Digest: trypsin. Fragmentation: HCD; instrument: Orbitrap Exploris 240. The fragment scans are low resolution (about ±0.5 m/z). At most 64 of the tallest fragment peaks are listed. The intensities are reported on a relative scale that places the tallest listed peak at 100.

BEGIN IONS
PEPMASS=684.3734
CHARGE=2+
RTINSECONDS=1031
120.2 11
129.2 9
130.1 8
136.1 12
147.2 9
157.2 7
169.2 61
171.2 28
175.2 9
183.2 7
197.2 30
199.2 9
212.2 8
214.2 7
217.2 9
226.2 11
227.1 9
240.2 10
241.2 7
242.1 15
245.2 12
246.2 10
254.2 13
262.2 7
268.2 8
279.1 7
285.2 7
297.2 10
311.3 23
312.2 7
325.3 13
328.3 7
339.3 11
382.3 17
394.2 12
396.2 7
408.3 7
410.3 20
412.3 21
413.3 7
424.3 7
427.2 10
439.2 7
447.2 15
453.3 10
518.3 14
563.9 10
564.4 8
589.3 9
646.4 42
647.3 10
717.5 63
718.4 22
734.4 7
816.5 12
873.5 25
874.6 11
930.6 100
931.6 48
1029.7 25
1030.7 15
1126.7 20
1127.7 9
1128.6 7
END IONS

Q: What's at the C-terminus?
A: Arginine, symbol R.

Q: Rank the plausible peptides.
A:
  IGAPVGGVAGAAGGTGR, 99%

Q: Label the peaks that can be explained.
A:
157.2  y1-H2O
171.2  b2
175.2  y1
242.1  b3
311.3  a4
339.3  b4
410.3  a5
447.2  y5
518.3  y6
563.9  y14^2+
589.3  y7
646.4  y8
647.3  y8 isotope
717.5  y9
718.4  y9 isotope
816.5  y10
873.5  y11
874.6  y11 isotope
930.6  y12
931.6  y12 isotope
1029.7  y13
1030.7  y13 isotope
1126.7  y14
1127.7  y14 isotope

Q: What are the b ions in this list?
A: b2, b3 and b4.

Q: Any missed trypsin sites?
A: None.

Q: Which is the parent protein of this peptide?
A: Bromodomain-containing protein 2 isoform X1 (LOC551826, A0A7M7IE79), residues 209 to 225.